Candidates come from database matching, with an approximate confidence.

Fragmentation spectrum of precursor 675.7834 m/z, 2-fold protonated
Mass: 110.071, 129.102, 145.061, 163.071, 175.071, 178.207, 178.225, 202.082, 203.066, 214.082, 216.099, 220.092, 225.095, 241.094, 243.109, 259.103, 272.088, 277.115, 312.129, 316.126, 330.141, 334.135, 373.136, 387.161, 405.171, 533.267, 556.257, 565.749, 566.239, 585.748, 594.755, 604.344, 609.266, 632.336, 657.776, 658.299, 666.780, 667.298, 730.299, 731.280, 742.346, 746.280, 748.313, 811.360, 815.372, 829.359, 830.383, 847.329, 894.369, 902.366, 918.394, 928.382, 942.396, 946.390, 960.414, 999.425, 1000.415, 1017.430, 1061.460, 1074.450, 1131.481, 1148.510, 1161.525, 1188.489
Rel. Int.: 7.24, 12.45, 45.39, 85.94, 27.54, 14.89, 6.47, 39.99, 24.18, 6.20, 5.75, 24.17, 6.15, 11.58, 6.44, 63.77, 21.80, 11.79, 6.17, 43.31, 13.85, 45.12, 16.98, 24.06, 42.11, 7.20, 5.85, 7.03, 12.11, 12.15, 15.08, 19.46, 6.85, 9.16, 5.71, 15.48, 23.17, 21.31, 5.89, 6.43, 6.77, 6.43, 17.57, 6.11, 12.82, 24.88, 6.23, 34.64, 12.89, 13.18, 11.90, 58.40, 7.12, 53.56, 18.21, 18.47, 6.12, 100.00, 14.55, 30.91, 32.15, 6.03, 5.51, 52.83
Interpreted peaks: 163.07 = y2 +SG; 220.09 = y3 +G; 277.12 = y4 +G; 334.14 = y5 +G; 405.17 = y6 +A; 742.35 = y9 +HTV; 960.41 = y11 +MS; 1061.46 = y12 +T; 1148.51 = y13 +S; 203.07 = b2 +DS; 746.28 = b7; 847.33 = b8 +T; 946.39 = b9 +V; 1017.43 = b10 +A; 1074.45 = b11 +G; 1131.48 = b12 +G; 566.24 = b12^2+; 1188.49 = b13 +G; 594.76 = b13^2+; 145.06 = y2-H2O; 202.08 = y3-H2O; 259.10 = y4-H2O; 316.13 = y5-H2O; 387.16 = y6-H2O; 811.36 = y10-H2O; 942.40 = y11-H2O; 565.75 = y13-H2O^2+; 609.27 = y14-H2O^2+; 272.09 = b3-H2O; 373.14 = b4-H2O; 928.38 = b9-H2O; 999.43 = b10-H2O; 585.75 = b13-H2O^2+; 175.07 = a2; 918.39 = a9; 666.78 = precursor-H2O^2+; 225.10 = int. SH; 243.11 = int. AGGG; 110.07 = immonium H; 1000.42 = b10-H2O iso1
Plausible peptides:
1. DSSTMSHTVAGGGSG (0.99)
Modified residues: none
Calculated mass: 1349.5518 Da
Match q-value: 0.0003
Precursor neutral mass: 1349.552 Da
Order not shown by the fragments: D1-S2, M5-S6, S14-G15

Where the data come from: Recorded with HCD fragmentation (instrument: Orbitrap Fusion ETD). The peptides are synthetic standards.